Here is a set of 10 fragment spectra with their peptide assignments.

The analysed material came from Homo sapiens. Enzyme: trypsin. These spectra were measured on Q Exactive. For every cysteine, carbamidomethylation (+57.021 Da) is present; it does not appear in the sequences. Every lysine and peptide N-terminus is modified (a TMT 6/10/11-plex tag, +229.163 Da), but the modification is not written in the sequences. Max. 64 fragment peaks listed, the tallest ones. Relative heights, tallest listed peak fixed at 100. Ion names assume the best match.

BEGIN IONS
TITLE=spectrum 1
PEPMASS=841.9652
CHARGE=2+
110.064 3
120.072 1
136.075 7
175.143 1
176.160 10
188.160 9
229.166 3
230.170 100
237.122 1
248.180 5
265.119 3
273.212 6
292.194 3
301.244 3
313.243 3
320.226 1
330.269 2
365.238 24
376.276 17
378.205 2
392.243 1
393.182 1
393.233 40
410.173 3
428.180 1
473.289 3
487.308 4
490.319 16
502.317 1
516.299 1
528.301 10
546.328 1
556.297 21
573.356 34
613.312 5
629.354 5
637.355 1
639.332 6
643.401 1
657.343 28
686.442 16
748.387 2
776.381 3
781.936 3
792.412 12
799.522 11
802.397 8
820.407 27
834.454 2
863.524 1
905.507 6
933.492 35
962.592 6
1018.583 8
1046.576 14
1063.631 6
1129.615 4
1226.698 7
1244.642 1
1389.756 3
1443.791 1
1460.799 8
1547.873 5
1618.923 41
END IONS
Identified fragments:
m/z 376.276: y_1
m/z 490.319: y_2
m/z 637.355: y_3
m/z 863.524: y_5
m/z 393.233: b_1
m/z 556.297: b_2
m/z 657.343: b_3
m/z 820.407: b_4
m/z 933.492: b_5
m/z 1046.576: b_6
m/z 473.289: y_2-NH3
m/z 573.356: y_3-CH4SO
m/z 686.442: y_4-CH4SO
m/z 799.522: y_5-CH4SO
m/z 962.592: y_6-CH4SO
m/z 1063.631: y_7-CH4SO
m/z 1226.698: y_8-CH4SO
m/z 639.332: b_3-H2O
m/z 802.397: b_4-H2O
m/z 1129.615: b_7-CH4SO
m/z 365.238: a_1
m/z 528.301: a_2
m/z 629.354: a_3
m/z 792.412: a_4
m/z 1018.583: a_6
m/z 237.122: YT-CO internal
m/z 265.119: YT internal
m/z 378.205: TYL internal
m/z 410.173: YTY-H2O internal
m/z 428.180: YTY internal
m/z 136.075: immonium Y
m/z 230.170: intact tag
Rank 1: YYTYLIM(+15.99)NK (confident)
Chemical formula: C74[13C]8H125N13[15N]2O20S
Error: +0.2 ppm
Explained intensity: 77%
Backbone bonds with an ion: 8 of 8

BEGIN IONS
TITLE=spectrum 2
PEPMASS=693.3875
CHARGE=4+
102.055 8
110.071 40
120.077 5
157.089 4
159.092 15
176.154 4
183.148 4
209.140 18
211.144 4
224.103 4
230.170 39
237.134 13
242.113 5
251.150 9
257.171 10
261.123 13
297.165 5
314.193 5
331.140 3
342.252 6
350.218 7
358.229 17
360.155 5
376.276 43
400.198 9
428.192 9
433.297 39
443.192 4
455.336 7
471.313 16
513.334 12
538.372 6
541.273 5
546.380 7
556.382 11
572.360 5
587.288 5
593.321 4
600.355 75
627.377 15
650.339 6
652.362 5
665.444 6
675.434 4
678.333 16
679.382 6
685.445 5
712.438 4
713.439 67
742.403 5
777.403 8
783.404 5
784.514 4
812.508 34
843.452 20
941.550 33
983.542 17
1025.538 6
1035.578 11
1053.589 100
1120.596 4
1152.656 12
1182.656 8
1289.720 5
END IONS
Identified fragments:
m/z 376.276: y_1
m/z 513.334: y_2
m/z 257.171: y_2++
m/z 627.377: y_3
m/z 314.193: y_3++
m/z 742.403: y_4
m/z 843.452: y_5
m/z 1053.589: y_7
m/z 1152.656: y_8
m/z 1289.720: y_9
m/z 358.229: b_1
m/z 471.313: b_2
m/z 600.355: b_3
m/z 713.439: b_4
m/z 812.508: b_5
m/z 941.550: b_6
m/z 1182.656: b_9
m/z 1035.578: y_7-H2O
m/z 1120.596: b_18-H2O++
m/z 572.360: a_3
m/z 685.445: a_4
m/z 784.514: a_5
m/z 183.148: PL-CO internal
m/z 209.140: HV-CO internal
m/z 211.144: PL internal
m/z 224.103: PSG-H2O internal
m/z 237.134: HV internal
m/z 242.113: PSG internal
m/z 251.150: IH internal
m/z 331.140: SGW internal
m/z 350.218: IHV internal
m/z 428.192: PSGW internal
m/z 541.273: PSGWI internal
m/z 678.333: PSGWIH internal
m/z 102.055: immonium E
m/z 110.071: immonium H
m/z 159.092: immonium W
m/z 230.170: intact tag
Rank 1: QLELVEPSGWIHVPLTDNHK (confident)
Chemical formula: C121[13C]8H202N30[15N]2O35
Error: -0.4 ppm
Explained intensity: 78%
Backbone bonds with an ion: 15 of 19

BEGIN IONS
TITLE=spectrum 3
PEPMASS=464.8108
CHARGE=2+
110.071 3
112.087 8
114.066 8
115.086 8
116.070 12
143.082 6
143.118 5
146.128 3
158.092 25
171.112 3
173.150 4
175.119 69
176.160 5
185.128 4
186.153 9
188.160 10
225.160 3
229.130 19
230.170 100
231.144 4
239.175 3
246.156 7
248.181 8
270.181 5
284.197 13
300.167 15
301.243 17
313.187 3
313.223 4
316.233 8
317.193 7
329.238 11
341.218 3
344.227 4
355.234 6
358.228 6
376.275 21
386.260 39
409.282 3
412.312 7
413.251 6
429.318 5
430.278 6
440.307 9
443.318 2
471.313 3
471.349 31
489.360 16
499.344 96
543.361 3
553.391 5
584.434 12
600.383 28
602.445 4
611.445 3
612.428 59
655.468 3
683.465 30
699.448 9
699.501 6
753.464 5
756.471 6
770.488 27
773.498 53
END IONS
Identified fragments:
m/z 175.119: y_1
m/z 246.156: y_2
m/z 317.193: y_3
m/z 430.278: y_4
m/z 543.361: y_5
m/z 600.383: y_6
m/z 329.238: b_1
m/z 386.260: b_2
m/z 499.344: b_3
m/z 612.428: b_4
m/z 683.465: b_5
m/z 158.092: y_1-NH3
m/z 229.130: y_2-NH3
m/z 300.167: y_3-NH3
m/z 413.251: y_4-NH3
m/z 301.243: a_1
m/z 471.349: a_3
m/z 584.434: a_4
m/z 655.468: a_5
m/z 115.086: AA-CO internal
m/z 143.082: AA internal
m/z 143.118: GL-CO internal
m/z 171.112: GL internal
m/z 185.128: IA internal
m/z 284.197: GLI internal
m/z 355.234: GLIA internal
m/z 112.087: immonium R-NH3
m/z 230.170: intact tag
Rank 1: VGLIAAR (confident)
Chemical formula: C39[13C]4H78N11[15N]O10
Error: +0.2 ppm
Explained intensity: 69%
Backbone bonds with an ion: 6 of 6

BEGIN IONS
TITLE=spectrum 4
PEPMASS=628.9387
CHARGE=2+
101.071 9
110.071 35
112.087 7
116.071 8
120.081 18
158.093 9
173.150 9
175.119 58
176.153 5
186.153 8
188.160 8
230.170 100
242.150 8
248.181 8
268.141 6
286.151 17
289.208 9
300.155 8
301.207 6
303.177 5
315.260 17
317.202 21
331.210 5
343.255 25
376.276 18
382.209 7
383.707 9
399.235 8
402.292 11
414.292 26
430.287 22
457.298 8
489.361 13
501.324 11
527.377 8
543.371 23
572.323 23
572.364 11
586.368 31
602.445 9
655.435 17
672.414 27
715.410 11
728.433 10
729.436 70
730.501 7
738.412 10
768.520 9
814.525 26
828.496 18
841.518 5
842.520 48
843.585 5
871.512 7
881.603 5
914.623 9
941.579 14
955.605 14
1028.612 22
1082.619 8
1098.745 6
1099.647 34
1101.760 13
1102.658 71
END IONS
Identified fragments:
m/z 376.276: y_1
m/z 489.361: y_2
m/z 602.445: y_3
m/z 730.501: y_4
m/z 843.585: y_5
m/z 914.623: y_6
m/z 343.255: b_1
m/z 414.292: b_2
m/z 527.377: b_3
m/z 655.435: b_4
m/z 768.520: b_5
m/z 881.603: b_6
m/z 315.260: a_1
m/z 101.071: immonium Q
m/z 230.170: intact tag
Rank 1: LALQIIK (probable)
Chemical formula: C54[13C]8H111N11[15N]2O13
Error: -0.4 ppm
Explained intensity: 25%
Backbone bonds with an ion: 6 of 6

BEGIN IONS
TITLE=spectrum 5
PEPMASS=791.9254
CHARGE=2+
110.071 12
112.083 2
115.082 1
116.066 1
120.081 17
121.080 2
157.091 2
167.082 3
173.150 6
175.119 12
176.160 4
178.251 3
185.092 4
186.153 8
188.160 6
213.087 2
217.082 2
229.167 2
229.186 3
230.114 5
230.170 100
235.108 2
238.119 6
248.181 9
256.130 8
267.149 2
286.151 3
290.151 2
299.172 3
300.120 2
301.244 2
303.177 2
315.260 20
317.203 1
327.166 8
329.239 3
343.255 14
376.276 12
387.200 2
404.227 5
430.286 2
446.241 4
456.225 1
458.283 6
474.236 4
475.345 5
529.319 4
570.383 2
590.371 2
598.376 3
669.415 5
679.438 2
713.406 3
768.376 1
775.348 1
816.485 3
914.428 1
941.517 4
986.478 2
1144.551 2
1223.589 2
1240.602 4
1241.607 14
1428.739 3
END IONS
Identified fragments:
m/z 175.119: y_1
m/z 303.177: y_2
m/z 404.227: y_3
m/z 914.428: y_7
m/z 1240.602: y_11
m/z 343.255: b_1
m/z 598.376: b_4
m/z 669.415: b_5
m/z 816.485: b_6
m/z 286.151: y_2-NH3
m/z 387.200: y_3-NH3
m/z 315.260: a_1
m/z 570.383: a_4
m/z 230.114: SAA internal
m/z 238.119: PSA-H2O internal
m/z 256.130: PSA internal
m/z 290.151: AAF internal
m/z 327.166: PSAA internal
m/z 474.236: PSAAF internal
m/z 120.081: immonium F
m/z 230.170: intact tag
Rank 1: LPSAAFFSETQR (confident)
Chemical formula: C69[13C]4H112N17[15N]O21
Error: +0.5 ppm
Explained intensity: 59%
Backbone bonds with an ion: 7 of 11

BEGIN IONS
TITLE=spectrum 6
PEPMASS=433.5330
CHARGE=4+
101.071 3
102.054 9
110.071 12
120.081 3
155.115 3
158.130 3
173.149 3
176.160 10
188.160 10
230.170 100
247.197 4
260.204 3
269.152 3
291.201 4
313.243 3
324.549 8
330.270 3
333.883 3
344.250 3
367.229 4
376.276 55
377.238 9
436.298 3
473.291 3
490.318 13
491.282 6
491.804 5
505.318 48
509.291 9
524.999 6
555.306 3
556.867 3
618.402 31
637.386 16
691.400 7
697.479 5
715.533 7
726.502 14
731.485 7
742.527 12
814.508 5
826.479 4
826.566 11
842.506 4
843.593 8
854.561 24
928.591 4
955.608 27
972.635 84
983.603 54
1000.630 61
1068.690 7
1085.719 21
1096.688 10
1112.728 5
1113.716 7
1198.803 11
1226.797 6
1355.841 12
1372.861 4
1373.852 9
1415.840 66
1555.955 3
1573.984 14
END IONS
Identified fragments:
m/z 376.276: y_1
m/z 505.318: y_2
m/z 618.402: y_3
m/z 731.485: y_4
m/z 436.298: b_3++
m/z 291.201: b_3+++
m/z 1000.630: b_4
m/z 1113.716: b_5
m/z 1226.797: b_6
m/z 1355.841: b_7
m/z 726.502: b_2-NH3
m/z 854.561: b_3-NH3
m/z 983.603: b_4-NH3
m/z 1096.688: b_5-NH3
m/z 715.533: a_2
m/z 843.593: a_3
m/z 972.635: a_4
m/z 1085.719: a_5
m/z 1198.803: a_6
m/z 101.071: immonium Q
m/z 102.054: immonium E
m/z 230.170: intact tag
Rank 1: RKQEILEK (confident)
Chemical formula: C69[13C]12H142N17[15N]3O20
Error: +0.3 ppm
Explained intensity: 63%
Backbone bonds with an ion: 5 of 7

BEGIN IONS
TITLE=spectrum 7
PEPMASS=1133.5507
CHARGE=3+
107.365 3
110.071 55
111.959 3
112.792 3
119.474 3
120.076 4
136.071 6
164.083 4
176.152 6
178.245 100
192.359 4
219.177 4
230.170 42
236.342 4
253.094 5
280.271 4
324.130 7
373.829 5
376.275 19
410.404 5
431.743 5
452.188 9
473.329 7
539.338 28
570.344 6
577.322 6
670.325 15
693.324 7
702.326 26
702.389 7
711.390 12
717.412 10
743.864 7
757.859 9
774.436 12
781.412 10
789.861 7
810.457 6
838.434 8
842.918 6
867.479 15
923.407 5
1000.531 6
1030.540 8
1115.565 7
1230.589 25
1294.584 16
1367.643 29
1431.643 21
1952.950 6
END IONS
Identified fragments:
m/z 376.275: y_1
m/z 539.338: y_2
m/z 711.390: y_4
m/z 810.457: y_5
m/z 867.479: y_6
m/z 1030.540: y_7
m/z 577.322: b_3
m/z 781.412: b_5
m/z 838.434: b_6
m/z 1294.584: b_10
m/z 1431.643: b_11
m/z 789.861: b_12++
m/z 570.344: b_4-CH4SO
m/z 717.412: b_5-CH4SO
m/z 774.436: b_6-CH4SO
m/z 1000.531: b_8-CH4SO
m/z 1115.565: b_9-CH4SO
m/z 1230.589: b_10-CH4SO
m/z 1367.643: b_11-CH4SO
m/z 110.071: immonium H
m/z 230.170: intact tag
Rank 1: TM(+15.99)VGFGPEDDHFVAELTYNYGVGDYK (probable)
Chemical formula: C149[13C]8H226N32[15N]2O48S
Error: +2.5 ppm
Explained intensity: 55%
Backbone bonds with an ion: 12 of 25

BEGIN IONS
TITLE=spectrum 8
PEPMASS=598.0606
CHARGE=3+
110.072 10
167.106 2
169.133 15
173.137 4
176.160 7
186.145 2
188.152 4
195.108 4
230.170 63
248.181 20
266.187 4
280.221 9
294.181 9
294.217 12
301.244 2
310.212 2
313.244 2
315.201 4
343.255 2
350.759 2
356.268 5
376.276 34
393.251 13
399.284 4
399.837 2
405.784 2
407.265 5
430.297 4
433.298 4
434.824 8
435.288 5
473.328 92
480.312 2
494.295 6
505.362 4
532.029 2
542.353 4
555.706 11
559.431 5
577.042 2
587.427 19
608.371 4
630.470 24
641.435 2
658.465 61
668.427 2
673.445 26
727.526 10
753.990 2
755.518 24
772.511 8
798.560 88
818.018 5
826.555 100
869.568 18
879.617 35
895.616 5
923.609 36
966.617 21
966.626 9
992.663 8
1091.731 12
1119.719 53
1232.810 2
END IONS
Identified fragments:
m/z 376.276: y_1
m/z 473.328: y_2
m/z 673.445: y_4
m/z 772.511: y_5
m/z 869.568: y_6
m/z 435.288: y_6++
m/z 966.617: y_7
m/z 587.427: b_1
m/z 294.217: b_1++
m/z 658.465: b_2
m/z 755.518: b_3
m/z 826.555: b_4
m/z 923.609: b_5
m/z 1119.719: b_7
m/z 1232.810: b_8
m/z 542.353: y_3-H2O
m/z 641.435: b_2-NH3
m/z 559.431: a_1
m/z 630.470: a_2
m/z 727.526: a_3
m/z 798.560: a_4
m/z 895.616: a_5
m/z 1091.731: a_7
m/z 294.181: PPV internal
m/z 310.212: PVL internal
m/z 407.265: PPVL internal
m/z 494.295: PPVLS internal
m/z 230.170: intact tag
Rank 1: KAPAPPVLSPK (confident)
Chemical formula: C76[13C]12H149N16[15N]3O19
Error: +0.5 ppm
Explained intensity: 77%
Backbone bonds with an ion: 10 of 10

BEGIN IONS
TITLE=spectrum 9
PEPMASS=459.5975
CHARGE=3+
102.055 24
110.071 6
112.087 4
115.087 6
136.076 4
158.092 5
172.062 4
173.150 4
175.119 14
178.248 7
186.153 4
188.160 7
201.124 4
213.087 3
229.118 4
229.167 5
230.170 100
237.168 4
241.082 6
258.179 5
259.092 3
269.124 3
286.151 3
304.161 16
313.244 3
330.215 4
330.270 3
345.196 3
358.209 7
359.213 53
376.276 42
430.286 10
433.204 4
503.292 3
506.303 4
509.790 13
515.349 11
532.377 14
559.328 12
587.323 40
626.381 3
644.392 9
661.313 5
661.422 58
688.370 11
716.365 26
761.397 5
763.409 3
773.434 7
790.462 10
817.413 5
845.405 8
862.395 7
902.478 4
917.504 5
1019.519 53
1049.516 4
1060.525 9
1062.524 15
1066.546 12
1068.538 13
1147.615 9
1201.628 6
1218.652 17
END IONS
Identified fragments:
m/z 376.276: y_1
m/z 532.377: y_2
m/z 661.422: y_3
m/z 790.462: y_4
m/z 509.790: y_6++
m/z 359.213: b_1
m/z 587.323: b_3
m/z 716.365: b_4
m/z 845.405: b_5
m/z 515.349: y_2-NH3
m/z 258.179: y_2-NH3++
m/z 644.392: y_3-NH3
m/z 773.434: y_4-NH3
m/z 902.478: y_5-NH3
m/z 430.286: a_2
m/z 559.328: a_3
m/z 688.370: a_4
m/z 817.413: a_5
m/z 201.124: VE-CO internal
m/z 229.118: VE internal
m/z 241.082: EE-H2O internal
m/z 259.092: EE internal
m/z 286.151: ER internal
m/z 102.055: immonium E
m/z 112.087: immonium R-NH3
m/z 230.170: intact tag
Rank 1: EVEEERK (probable)
Chemical formula: C53[13C]8H103N13[15N]2O20
Error: -0.4 ppm
Explained intensity: 63%
Backbone bonds with an ion: 5 of 6

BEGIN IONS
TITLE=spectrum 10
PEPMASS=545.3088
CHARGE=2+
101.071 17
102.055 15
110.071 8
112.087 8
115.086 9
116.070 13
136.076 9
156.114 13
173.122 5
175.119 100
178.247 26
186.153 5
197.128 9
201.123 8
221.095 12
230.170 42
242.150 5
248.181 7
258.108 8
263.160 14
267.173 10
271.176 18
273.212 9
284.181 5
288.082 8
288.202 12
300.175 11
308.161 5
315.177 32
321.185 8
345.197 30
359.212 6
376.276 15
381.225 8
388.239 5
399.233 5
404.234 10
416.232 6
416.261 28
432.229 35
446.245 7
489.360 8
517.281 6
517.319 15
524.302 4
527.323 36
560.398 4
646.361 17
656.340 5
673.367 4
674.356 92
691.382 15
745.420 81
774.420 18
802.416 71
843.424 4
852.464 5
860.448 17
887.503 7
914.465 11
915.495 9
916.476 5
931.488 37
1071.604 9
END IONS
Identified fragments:
m/z 175.119: y_1
m/z 288.202: y_2
m/z 416.261: y_3
m/z 745.420: y_6
m/z 345.197: b_1
m/z 432.229: b_2
m/z 674.356: b_4
m/z 802.416: b_5
m/z 915.495: b_6
m/z 271.176: y_2-NH3
m/z 399.233: y_3-NH3
m/z 321.185: y_5-NH3++
m/z 656.340: b_4-H2O
m/z 404.234: a_2
m/z 517.319: a_3
m/z 646.361: a_4
m/z 774.420: a_5
m/z 887.503: a_6
m/z 201.123: SL internal
m/z 242.150: QL internal
m/z 258.108: EQ internal
m/z 101.071: immonium Q
m/z 102.055: immonium E
m/z 112.087: immonium R-NH3
m/z 230.170: intact tag
Rank 1: DSLEQLR (probable)
Chemical formula: C43[13C]4H81N12[15N]O16
Error: +0.2 ppm
Explained intensity: 61%
Backbone bonds with an ion: 5 of 6